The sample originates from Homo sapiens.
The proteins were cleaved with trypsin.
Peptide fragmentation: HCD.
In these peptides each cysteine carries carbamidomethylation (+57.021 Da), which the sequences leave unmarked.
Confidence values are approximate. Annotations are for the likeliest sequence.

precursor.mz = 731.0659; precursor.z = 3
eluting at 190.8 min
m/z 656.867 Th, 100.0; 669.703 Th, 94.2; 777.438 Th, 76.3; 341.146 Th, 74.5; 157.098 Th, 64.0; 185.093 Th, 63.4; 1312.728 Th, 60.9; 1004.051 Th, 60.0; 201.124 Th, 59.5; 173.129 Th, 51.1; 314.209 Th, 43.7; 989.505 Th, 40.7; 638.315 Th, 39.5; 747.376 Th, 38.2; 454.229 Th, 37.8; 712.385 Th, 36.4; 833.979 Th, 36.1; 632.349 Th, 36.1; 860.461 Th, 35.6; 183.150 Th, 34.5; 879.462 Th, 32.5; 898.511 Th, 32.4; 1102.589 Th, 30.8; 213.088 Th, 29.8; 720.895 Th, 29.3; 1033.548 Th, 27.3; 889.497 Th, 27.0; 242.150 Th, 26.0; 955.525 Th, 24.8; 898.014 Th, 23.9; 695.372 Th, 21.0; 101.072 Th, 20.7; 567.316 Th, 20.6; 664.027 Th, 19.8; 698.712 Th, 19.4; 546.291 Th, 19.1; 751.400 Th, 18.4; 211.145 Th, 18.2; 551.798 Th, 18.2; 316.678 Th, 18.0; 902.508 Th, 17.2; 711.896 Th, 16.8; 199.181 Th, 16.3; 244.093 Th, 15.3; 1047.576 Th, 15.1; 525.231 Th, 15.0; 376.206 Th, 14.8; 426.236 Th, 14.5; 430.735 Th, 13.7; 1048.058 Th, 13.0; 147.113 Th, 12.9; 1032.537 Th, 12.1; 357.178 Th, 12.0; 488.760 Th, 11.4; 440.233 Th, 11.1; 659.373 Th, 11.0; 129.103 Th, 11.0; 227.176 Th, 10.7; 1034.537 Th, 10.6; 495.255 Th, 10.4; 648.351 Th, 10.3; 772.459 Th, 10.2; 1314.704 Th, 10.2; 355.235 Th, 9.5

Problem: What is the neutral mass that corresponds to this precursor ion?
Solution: Multiplying (m/z − 1.00728) by 3 gives a neutral mass of 2190.176 Da.

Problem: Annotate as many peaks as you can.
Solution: 101.072 (imm. Q), 129.103 (y1-H2O+), 147.113 (y1+), 157.098 (a2+), 183.150 (int PL-CO), 185.093 (b2+), 199.181 (int II-CO), 211.145 (int PL), 213.088 (int PD), 227.176 (int II), 242.150 (int QI), 244.093 (int DQ), 316.678 (y5++), 341.146 (int PDQ), 355.235 (int QII), 357.178 (int DQI), 430.735 (y7++), 454.229 (int PDQI), 495.255 (y8++), 525.231 (b5+), 551.798 (y9++), 567.316 (int PDQII), 632.349 (y5+), 638.315 (b6+), 648.351 (y11-NH3++), 656.867 (y11++), 669.703 (y17+++), 695.372 (int PDQIIQ), 698.712 (y18+++), 711.896 (y12-H2O++), 712.385 (y12-NH3++), 720.895 (y12++), 747.376 (y6+), 751.400 (b7+), 777.438 (y13++), 833.979 (y14++), 860.461 (y7+), 879.462 (b8+), 889.497 (y15-NH3++), 898.014 (y15++), 898.511 (y15++ M+1), 955.525 (y16++), 989.505 (y8+), 1004.051 (y17++), 1047.576 (y18++), 1102.589 (y9+), 1312.728 (y11+), 1314.704 (b12-NH3+)

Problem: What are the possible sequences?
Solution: PSPDQIIQPLLELDQNRSK
Reliability: 99%